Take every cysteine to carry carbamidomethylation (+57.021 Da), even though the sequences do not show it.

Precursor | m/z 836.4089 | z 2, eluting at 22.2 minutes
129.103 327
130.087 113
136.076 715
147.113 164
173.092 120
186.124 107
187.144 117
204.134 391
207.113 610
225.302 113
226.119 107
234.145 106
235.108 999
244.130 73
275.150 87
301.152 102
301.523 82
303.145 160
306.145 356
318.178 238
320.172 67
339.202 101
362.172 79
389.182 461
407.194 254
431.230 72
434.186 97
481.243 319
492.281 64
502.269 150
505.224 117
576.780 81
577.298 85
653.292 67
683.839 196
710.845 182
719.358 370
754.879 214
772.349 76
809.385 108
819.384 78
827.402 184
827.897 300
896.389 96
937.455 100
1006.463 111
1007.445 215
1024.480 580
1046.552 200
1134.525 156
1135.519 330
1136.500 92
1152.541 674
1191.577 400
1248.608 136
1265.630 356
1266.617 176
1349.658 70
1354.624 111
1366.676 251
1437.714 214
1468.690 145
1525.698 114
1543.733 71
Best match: YAATIQSQRGDYNGK
Confidence in the match: firm
Not ruled out: none
Explained intensity: 84%
Bonds covered: 13 of 14
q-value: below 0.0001
Taxon: Streptomyces peucetius
Interpreted peaks:
129.103 327 y1-H2O
130.087 113 y1-NH3
136.076 715 Imm-Y
147.113 164 y1
173.092 120 int AT
186.124 107 y2-H2O
187.144 117 n/a
204.134 391 y2
207.113 610 a2
225.302 113 n/a
226.119 107 int AAT-H2O
234.145 106 n/a
235.108 999 b2
244.130 73 int AAT
275.150 87 n/a
301.152 102 y3-NH3
301.523 82 n/a
303.145 160 n/a
306.145 356 b3
318.178 238 y3
320.172 67 n/a
339.202 101 n/a
362.172 79 n/a
389.182 461 b4-H2O
407.194 254 b4
431.230 72 n/a
434.186 97 n/a
481.243 319 y4
492.281 64 n/a
502.269 150 b5-H2O
505.224 117 n/a
576.780 81 y10 2+
577.298 85 n/a
653.292 67 y6
683.839 196 y12 2+
710.845 182 y13-NH3 2+
719.358 370 y13 2+
754.879 214 y14 2+
772.349 76 n/a
809.385 108 y7
819.384 78 n/a
827.402 184 precursor-H2O 2+
827.897 300 precursor-NH3 2+
896.389 96 n/a
937.455 100 y8
1006.463 111 y9-H2O
1007.445 215 y9-NH3
1024.480 580 y9
1046.552 200 n/a
1134.525 156 y10-H2O
1135.519 330 y10-NH3
1136.500 92 n/a
1152.541 674 y10
1191.577 400 b11
1248.608 136 y11-NH3
1265.630 356 y11
1266.617 176 n/a
1349.658 70 y12-NH3
1354.624 111 b12
1366.676 251 y12
1437.714 214 y13
1468.690 145 b13
1525.698 114 b14
1543.733 71 n/a

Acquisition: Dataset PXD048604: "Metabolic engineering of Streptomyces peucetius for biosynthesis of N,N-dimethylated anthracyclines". Sample from Streptomyces peucetius subsp. caesius. The proteins underwent trypsin digestion. Instrument: Q Exactive HF, HCD.